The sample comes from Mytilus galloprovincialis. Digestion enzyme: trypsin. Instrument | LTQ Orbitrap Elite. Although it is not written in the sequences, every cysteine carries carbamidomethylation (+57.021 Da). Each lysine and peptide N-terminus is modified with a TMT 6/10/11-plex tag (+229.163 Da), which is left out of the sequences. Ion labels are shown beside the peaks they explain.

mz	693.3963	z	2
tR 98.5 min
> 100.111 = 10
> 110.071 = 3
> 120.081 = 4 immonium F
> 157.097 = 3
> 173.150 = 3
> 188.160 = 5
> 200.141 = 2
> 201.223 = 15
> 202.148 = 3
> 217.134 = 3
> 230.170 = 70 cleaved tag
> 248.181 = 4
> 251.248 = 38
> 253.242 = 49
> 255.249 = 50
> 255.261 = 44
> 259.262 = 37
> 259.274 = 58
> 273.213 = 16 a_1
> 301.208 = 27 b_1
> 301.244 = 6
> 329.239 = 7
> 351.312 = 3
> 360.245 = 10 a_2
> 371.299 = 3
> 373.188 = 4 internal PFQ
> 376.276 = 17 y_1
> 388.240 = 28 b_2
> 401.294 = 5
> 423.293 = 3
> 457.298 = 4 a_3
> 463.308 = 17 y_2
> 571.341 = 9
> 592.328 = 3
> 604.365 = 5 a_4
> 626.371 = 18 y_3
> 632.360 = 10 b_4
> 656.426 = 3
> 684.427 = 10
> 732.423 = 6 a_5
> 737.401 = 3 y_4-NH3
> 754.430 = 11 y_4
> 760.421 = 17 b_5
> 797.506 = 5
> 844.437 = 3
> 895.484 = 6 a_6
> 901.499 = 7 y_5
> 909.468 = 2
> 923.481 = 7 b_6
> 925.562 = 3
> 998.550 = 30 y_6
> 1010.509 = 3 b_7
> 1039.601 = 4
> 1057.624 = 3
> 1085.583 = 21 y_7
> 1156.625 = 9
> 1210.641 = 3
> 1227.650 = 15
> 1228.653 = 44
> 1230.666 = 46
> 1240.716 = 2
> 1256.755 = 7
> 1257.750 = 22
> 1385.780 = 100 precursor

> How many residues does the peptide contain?
Its length is 8 residues.

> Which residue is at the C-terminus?
Lysine (K).

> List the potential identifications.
{"ASPFQYSK": "secure"}

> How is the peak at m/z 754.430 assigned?
m/z 754.430 represents y_4, namely the last 4 residues (QYSK), charge 1+.

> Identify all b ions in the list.
b1, b2, b4, b5, b6 and b7.

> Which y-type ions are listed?
y1, y2, y3, y4, y5, y6 and y7.

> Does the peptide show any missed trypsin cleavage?
Missed sites: 0.